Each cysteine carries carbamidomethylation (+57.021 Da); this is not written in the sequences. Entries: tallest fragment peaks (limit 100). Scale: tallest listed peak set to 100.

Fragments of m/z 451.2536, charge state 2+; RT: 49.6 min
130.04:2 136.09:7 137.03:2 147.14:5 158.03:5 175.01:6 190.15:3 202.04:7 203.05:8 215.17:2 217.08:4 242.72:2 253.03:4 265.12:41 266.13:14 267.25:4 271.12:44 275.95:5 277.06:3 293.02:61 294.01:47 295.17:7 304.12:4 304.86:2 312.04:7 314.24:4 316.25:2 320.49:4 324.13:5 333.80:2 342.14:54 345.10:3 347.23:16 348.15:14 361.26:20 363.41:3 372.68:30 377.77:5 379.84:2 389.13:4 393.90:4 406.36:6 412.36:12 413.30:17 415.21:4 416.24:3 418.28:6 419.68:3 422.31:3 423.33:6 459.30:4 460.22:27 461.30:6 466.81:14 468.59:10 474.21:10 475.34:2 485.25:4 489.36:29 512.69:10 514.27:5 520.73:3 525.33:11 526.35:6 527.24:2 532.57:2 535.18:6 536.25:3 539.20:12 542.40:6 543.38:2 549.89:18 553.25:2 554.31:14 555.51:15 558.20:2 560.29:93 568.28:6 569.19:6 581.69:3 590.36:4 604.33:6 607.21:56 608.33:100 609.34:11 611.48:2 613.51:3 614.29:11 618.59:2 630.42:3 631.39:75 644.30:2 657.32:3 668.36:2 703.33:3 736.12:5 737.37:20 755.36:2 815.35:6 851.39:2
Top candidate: (fo)-ELAAQTIK 85%; alternatively anything else 15%
PTMs: formylation on the N-terminus | Chemical formula: C39H68N10O14 | Error: +1.1 ppm | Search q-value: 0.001 | Organism: Homo sapiens | Observed mass: 900.493 Da
Matched peaks:
| m/z | ion |
|---|---|
| 147.14 | y1 |
| 158.03 | b1 |
| 253.03 | b2-H2O |
| 271.12 | b2 |
| 314.24 | a3 |
| 324.13 | b3-H2O |
| 342.14 | b3 |
| 361.26 | y3 |
| 372.68 | y7++ |
| 413.30 | b4 |
| 489.36 | y4 |
| 542.40 | y5-H2O |
| 560.29 | y5 |
| 614.29 | a6 or y6-NH3 |
| 631.39 | y6 |
| 737.37 | b7-H2O |
| 755.36 | b7 |

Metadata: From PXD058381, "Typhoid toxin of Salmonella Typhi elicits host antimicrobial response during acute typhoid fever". Source species: Homo sapiens. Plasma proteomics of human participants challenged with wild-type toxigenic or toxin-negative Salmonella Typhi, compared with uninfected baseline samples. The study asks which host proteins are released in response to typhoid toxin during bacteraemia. Sample details: material: blood plasma, immunodepleted of 14 abundant proteins. Proteolysis was carried out with trypsin. How were the spectra acquired? On LTQ Orbitrap Elite, using CID. Fragment masses are of low resolution, good to about 0.5 m/z.